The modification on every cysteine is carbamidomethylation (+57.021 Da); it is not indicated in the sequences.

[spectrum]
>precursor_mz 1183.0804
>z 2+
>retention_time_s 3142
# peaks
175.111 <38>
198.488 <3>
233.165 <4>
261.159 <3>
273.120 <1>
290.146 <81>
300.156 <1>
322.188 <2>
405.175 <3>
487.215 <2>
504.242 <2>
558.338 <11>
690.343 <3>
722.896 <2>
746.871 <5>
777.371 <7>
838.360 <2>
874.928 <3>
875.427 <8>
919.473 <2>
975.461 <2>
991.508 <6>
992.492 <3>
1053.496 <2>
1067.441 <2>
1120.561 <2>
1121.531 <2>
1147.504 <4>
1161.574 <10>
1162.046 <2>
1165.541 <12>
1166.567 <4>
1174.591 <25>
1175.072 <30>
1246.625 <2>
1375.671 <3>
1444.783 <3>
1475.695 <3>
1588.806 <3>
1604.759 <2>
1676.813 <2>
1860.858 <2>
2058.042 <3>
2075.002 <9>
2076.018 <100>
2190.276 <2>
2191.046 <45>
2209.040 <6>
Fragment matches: y2 +DR at 290.146; y3 +D at 405.175; y4 +V at 504.242; y6 +SV at 690.343; y7 +S at 777.371; y9 +TI at 991.508; y10 +E at 1120.561; y15 2+ at 874.928; b2 +FI at 261.159; b8 at 975.461; b12 at 1475.695; b13 +I at 1588.806; b18 at 2076.018; b19 +D at 2191.046; y2-NH3 at 273.120; y4-NH3 at 487.215; y16-NH3 at 1860.858; b18-H2O at 2058.042; a2 at 233.165; parent-NH3 2+ at 1174.591
Best candidate: FILNEQETNRETISSVVDDR (99%)
Mods: none | Monoisotopic mass: 2364.1557 Da | Precursor mass error: -4.0 ppm | Explained intensity: 63% | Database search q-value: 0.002 | Cleavage: one end was not made by the enzyme | Residues the ladder does not order: F1-I2, L3-E5, Q6-T8, N9-R10, S15-V16

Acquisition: Species: Sordaria macrospora. Experimental condition: strain: R19027 (wild type); genotype: wild type; genome: PRJNA391581; material: mycelium; time: 7 days; medium: BMM liquid medium; method: trypsin digestion, pH 8. Proteins were proteolysed with trypsin.